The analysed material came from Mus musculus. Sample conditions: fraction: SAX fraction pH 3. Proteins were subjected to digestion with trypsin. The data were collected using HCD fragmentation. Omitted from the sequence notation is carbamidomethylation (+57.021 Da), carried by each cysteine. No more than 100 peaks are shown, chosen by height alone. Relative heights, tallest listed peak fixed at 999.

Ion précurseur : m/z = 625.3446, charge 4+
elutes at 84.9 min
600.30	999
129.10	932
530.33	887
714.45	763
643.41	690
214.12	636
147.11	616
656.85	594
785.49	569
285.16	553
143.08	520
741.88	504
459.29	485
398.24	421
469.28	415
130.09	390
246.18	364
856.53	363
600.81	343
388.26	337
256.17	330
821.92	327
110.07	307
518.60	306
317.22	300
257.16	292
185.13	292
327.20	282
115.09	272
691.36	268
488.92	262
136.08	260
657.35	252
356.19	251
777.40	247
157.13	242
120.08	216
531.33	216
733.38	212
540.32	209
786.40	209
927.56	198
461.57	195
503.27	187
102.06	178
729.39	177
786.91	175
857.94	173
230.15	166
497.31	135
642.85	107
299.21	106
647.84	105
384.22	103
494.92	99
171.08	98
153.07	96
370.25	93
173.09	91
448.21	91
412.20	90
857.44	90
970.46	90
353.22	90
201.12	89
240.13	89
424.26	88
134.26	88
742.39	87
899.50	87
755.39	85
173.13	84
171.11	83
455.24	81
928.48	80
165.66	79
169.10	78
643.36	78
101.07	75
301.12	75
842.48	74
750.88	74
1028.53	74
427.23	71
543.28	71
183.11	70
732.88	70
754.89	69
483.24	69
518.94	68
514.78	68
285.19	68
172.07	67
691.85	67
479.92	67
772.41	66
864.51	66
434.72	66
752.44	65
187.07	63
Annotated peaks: 102.06 (imm. E) | 115.09 (int(AA-CO)) | 129.10 (y1-H2O) | 130.09 (y1-NH3) | 143.08 (int(AA)) | 147.11 (y1) | 157.13 (int(AL-CO)) | 171.11 (int(IG)) | 172.07 (int(GN)) | 173.09 (int(TA)) | 173.13 (int(LS-CO)) | 183.11 (int(LS-H2O)) | 185.13 (int(AL)) | 187.07 (int(GE)) | 201.12 (int(LS)) | 214.12 (int(AAA)) | 230.15 (b2) | 246.18 (y2) | 256.17 (int(AAL)) | 285.16 (int(GNL)) | 299.21 (y3-H2O) | 301.12 (int(EGN)) | 317.22 (y3) | 327.20 (int(AAAL)) | 356.19 (b6-H2O++) | 370.25 (y4-H2O) | 388.26 (y4) | 459.29 (y5) | 514.78 (b9++) | 530.33 (y6) | 531.33 (y6 iso1) | 543.28 (b10++) | 600.30 (b11++) | 600.81 (b11++ iso1) | 643.41 (y7) | 647.84 (b12-H2O++) | 656.85 (b12++) | 657.35 (b12++ iso1) | 691.36 (b13-H2O++) | 714.45 (y8) | 729.39 (b6) | 741.88 (b14-H2O++) | 742.39 (b14-H2O++ iso1) | 777.40 (b15-H2O++) | 785.49 (y9) | 786.40 (b15++) | 786.91 (b15++ iso1) | 821.92 (b16++) | 842.48 (b7) | 856.53 (y10) | 857.44 (b17++) | 857.94 (b17++ iso1) | 899.50 (b8) | 927.56 (y11) | 928.48 (b19++) | 1028.53 (b9)
Sequence: TKVERDIGEGNLSTAAAAALAAAAVK - 0.99
Chemical formula: C106H184N32O37; Error: -0.3 ppm; Share of listed intensity explained: 74%; Bonds covered: 19 of 25; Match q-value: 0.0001; Measured neutral mass: 2497.349 Da